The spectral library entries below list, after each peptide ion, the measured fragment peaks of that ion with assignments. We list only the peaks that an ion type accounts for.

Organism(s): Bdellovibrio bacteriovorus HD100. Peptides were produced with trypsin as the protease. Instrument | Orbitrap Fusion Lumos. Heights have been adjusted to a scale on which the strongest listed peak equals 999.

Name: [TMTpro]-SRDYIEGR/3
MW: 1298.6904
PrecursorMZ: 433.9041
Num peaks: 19
215.114 160 y2-17
232.140 999 y2
274.677 64 b2^2+
305.215 137 intact tag
332.191 314 b3^2+
343.171 84 y3-18
344.155 74 y3-17
361.182 542 y3
392.247 102 b1
413.722 136 b4^2+
470.265 141 b5^2+
474.267 478 y4
637.330 652 y5
646.348 457 b3-17
734.346 53 y6-18
735.334 58 y6-17
752.355 411 y6
809.410 180 b4-17
891.430 138 y7-17
ID confidence: secure, 99%